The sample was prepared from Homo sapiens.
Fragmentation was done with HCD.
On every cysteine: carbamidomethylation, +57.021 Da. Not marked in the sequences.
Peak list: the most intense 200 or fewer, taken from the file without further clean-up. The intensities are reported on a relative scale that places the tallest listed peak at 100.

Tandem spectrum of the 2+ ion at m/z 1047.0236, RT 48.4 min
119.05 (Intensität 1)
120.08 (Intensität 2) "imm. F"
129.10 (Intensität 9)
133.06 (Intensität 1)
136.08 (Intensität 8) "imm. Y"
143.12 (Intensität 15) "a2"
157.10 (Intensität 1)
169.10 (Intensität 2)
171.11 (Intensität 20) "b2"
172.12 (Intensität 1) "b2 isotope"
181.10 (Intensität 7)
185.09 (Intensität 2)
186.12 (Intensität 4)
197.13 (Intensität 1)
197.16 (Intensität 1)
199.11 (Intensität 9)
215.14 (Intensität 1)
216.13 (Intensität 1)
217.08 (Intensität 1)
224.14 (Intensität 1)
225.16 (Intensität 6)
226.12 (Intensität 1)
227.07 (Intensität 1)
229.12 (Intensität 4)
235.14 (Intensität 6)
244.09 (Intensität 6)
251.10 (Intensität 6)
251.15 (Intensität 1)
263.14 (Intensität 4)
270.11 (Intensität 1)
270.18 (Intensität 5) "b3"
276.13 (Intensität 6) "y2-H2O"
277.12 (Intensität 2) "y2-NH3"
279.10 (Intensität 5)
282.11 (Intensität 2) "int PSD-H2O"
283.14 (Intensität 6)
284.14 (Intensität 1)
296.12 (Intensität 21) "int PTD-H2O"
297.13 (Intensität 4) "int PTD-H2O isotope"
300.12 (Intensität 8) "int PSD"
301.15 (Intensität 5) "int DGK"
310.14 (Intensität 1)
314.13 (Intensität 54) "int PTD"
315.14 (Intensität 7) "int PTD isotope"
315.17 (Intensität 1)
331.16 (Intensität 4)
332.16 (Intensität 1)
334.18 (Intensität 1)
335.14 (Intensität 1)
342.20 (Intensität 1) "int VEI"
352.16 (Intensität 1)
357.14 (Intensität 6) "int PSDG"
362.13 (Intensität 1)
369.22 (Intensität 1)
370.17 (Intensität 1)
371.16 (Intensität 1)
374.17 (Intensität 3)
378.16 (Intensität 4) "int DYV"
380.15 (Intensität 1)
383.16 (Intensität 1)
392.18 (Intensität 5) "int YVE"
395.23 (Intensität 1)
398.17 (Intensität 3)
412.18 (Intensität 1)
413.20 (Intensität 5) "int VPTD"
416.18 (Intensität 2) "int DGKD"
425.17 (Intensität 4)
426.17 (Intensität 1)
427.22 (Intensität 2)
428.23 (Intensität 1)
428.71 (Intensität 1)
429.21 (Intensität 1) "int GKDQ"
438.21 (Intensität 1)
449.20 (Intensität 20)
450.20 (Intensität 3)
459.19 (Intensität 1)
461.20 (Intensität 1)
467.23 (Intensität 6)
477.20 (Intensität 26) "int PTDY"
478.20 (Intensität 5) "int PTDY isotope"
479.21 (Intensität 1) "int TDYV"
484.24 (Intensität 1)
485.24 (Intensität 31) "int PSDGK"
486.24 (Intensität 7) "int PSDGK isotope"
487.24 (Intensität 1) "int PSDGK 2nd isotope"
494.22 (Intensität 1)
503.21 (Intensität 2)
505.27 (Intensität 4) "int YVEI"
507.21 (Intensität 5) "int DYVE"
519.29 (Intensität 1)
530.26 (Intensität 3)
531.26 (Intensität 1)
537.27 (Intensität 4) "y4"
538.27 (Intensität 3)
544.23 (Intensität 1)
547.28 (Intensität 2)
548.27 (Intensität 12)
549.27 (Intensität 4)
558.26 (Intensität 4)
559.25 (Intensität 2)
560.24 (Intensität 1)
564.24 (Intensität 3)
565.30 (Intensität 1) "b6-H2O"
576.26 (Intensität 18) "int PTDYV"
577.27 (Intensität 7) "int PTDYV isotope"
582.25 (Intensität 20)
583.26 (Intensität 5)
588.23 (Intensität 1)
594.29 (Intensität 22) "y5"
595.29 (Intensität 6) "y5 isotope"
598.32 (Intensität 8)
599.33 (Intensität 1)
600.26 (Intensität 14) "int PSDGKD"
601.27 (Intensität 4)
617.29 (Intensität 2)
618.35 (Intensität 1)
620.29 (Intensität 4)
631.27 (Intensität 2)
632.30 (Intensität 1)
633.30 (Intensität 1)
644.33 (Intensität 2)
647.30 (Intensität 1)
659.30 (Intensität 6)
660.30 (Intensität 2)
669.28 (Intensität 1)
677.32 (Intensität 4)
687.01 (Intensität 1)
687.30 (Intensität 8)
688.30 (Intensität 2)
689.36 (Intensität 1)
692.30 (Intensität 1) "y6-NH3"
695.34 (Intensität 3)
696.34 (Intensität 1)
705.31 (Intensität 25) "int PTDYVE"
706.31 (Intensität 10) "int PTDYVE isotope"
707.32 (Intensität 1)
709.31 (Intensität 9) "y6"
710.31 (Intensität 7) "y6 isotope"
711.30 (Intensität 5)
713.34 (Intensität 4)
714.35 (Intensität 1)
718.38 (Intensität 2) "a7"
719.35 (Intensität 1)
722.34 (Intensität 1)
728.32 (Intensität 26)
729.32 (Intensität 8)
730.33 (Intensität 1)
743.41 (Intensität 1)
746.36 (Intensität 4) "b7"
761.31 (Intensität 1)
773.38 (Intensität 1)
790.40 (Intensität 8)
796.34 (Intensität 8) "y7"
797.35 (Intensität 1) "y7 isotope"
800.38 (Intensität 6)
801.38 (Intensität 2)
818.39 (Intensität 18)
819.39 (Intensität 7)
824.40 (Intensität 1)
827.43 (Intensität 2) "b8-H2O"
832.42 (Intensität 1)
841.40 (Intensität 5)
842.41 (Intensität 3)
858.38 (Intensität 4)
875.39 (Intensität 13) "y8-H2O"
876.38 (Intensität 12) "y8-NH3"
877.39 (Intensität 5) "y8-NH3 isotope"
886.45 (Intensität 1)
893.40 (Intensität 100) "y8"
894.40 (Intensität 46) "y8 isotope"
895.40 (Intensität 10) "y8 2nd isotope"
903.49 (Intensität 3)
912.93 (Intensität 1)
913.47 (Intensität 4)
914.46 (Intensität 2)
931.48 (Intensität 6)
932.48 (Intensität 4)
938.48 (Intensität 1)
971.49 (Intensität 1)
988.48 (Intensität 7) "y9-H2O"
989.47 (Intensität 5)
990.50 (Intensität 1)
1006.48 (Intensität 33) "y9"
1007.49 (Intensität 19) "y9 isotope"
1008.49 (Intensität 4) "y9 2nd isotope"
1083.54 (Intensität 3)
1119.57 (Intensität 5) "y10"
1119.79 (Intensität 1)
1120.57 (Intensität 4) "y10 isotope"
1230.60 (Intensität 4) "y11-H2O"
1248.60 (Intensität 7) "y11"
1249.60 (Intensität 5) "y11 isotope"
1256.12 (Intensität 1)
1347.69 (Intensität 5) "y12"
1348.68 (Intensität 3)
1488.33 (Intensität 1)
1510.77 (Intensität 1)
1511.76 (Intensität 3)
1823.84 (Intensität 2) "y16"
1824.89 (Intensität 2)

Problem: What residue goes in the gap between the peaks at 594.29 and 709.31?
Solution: The spacing comes out at 115.02. That corresponds to aspartate (D), residue mass 115.03.

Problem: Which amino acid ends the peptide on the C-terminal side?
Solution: Phenylalanine, symbol F.

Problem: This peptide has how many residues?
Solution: Length: 19 residues.

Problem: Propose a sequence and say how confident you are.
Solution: GLVPTDYVEILPSDGKDQF - 99%